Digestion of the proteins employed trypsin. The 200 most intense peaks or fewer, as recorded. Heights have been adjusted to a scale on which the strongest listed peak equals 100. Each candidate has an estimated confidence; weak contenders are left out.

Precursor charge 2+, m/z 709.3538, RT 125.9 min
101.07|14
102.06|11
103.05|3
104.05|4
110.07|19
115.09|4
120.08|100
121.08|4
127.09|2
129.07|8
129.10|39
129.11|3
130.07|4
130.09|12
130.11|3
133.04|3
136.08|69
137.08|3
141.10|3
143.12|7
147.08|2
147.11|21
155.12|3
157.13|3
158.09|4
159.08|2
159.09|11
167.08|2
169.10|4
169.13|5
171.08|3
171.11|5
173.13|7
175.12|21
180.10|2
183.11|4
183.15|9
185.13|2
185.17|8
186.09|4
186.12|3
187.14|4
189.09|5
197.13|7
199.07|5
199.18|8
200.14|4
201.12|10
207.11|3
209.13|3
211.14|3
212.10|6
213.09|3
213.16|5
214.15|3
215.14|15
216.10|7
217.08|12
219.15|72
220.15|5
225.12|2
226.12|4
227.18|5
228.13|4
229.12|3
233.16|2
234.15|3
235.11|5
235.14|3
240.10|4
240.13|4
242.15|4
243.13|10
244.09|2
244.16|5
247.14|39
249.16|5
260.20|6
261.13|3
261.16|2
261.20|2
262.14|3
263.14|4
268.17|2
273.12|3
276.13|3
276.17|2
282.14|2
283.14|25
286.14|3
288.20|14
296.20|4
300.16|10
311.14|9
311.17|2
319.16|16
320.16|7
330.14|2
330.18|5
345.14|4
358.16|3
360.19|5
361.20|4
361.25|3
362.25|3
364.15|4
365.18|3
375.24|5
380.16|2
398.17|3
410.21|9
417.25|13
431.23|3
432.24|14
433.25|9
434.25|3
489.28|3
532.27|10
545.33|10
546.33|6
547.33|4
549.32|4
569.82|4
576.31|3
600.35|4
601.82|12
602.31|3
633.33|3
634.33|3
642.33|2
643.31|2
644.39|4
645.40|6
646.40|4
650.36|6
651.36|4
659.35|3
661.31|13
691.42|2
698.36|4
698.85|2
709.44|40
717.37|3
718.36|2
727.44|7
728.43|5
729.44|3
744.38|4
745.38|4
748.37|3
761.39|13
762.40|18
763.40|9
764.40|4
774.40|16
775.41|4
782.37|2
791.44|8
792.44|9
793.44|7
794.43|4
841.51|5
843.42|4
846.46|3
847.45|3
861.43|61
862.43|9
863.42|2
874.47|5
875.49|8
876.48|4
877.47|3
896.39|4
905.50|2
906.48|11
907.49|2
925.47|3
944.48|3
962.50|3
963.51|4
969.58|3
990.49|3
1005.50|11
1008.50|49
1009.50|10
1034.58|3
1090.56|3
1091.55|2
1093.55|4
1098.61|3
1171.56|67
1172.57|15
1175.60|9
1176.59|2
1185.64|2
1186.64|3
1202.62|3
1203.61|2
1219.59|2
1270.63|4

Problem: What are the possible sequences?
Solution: FVYFSLEDELR
Conf.: very high, 99%

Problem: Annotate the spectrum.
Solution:
120.08  imm. F
219.15  a2
136.08  imm. Y
1171.56  y9
861.43  y7
1008.50  y8
247.14  b2
283.14  internal YF-CO
175.12  y1
774.40  y6
1172.57  y9 13C
215.14  internal LE-CO
288.20  y2
661.31  y5
417.25  y3
102.06  imm. E
1009.50  y8 13C
243.13  internal LE
201.12  internal SL
532.27  y4
410.21  b3
311.14  internal YF
862.43  y7 13C
173.13  internal SL-CO
220.15  a2 13C
235.11  internal FS
158.09  y1-NH3
843.42  y7-H2O
263.14  internal VY
775.41  y6 13C
183.11  internal SL-H2O
121.08  imm. F 13C
1270.63  y10
137.08  imm. Y 13C
990.49  y8-H2O
207.11  internal FS-CO
129.11  imm. R
235.14  internal VY-CO
398.17  internal YFS
358.16  internal LED
225.12  internal LE-H2O
643.31  y5-H2O
Another precursor seems to contribute: KFVGGSGQISEQIM[Oxidation]VLLGDK/3 at m/z 708.05, with y1 147.11, y2 262.14, y3 319.16, b3 375.24, y4 432.24, b5 489.28, y5 545.33, b7 633.33, y6 644.39, b8 761.39, b9 874.47, b11 1090.56